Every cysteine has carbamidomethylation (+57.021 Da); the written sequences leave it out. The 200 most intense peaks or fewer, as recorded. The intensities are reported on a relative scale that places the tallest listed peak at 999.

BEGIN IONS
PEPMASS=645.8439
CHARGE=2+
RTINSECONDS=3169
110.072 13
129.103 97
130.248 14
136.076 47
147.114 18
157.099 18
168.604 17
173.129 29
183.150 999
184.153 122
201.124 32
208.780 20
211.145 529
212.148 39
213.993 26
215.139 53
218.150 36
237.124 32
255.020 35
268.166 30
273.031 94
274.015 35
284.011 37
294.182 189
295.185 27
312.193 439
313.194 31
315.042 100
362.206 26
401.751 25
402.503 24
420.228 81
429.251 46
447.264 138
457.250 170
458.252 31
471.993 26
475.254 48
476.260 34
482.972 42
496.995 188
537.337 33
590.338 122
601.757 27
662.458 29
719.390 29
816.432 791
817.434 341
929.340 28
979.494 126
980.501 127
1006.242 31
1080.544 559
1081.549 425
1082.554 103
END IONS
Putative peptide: PITYPQ[+0.9840]GLAMAK
Probability correct: 0.99
Explained intensity: 84%
Neutral mass: 1289.673 Da
Order not fixed by the main ion series: P1-I2, G7-L8, A9-M10
Peaks accounted for: 129.103: y1-H2O+, 136.076: immonium Y, 147.114: y1+, 183.150: a2+, 184.153: a2+ M+1, 201.124: y2-NH3+, 211.145: b2+, 212.148: b2+ M+1, 215.139: int IT, 218.150: y2+, 294.182: b3-H2O+, 295.185: b3-H2O+ M+1, 312.193: b3+, 313.194: b3+ M+1, 420.228: y4+, 447.264: a4+, 457.250: b4-H2O+, 458.252: b4-H2O+ M+1, 475.254: b4+, 590.338: y6+, 719.390: y7+, 816.432: y8+, 817.434: y8+ M+1, 979.494: y9+, 980.501: y9+ M+1, 1080.544: y10+, 1081.549: y10+ M+1, 1082.554: y10+ M+2

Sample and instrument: Biological source: Homo sapiens. How were the ions fragmented? By HCD.